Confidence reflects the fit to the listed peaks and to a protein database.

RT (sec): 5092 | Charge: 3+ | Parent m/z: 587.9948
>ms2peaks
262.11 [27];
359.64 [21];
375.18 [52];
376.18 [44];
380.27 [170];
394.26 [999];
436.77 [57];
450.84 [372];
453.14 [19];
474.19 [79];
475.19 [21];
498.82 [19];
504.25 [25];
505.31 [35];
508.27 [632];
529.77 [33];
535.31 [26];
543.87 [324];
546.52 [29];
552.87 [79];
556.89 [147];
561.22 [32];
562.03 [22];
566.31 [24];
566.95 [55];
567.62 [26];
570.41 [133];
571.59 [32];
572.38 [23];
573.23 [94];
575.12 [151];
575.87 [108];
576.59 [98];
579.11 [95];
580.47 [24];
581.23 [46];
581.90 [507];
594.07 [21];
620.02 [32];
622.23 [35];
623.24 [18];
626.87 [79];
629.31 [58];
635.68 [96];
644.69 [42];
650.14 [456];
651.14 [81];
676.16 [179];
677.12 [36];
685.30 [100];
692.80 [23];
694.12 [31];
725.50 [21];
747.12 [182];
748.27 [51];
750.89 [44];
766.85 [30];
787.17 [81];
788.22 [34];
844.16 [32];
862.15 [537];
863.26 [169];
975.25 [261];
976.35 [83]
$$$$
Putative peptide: (tmt)-TTFAHLDATTVLSR
Conf.: 99%
Formula: C75[13C]4H129N20[15N]O24 | Precursor error: +0.1 ppm | Backbone bonds with an ion: 10 of 13 | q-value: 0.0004 | Measured neutral mass: 1760.963 Da | Order not shown by the fragments: T1-F3, S13-R14
Assigned peaks: {"b5++": 394.26, "b7++": 508.27, "y8+": 862.15, "prec-H2O+++": 581.90, "b4+": 650.14, "b6++": 450.84, "b8++": 543.87, "y9+": 975.25, "y7+": 747.12, "y6+": 676.16, "y8+ iso1": 863.26, "y5+": 575.12, "y10++": 556.89, "b11-H2O++": 685.30, "b10-H2O++": 635.68, "b3+": 579.11, "y9+ iso1": 976.35, "b4+ iso1": 651.14, "b5+": 787.17, "y4+": 474.19, "y7+ iso1": 748.27, "b12++": 750.89, "b10++": 644.69, "y6+ iso1": 677.12, "b5+ iso1": 788.22, "b11++": 694.12, "y4+ iso1": 475.19, "b9++": 594.07}

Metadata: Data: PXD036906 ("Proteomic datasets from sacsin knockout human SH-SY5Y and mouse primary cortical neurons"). The sample was prepared from Mus musculus. Cleaved with trypsin. Fragmentation method: CID. Fragment masses are of low resolution, good to about 0.5 m/z.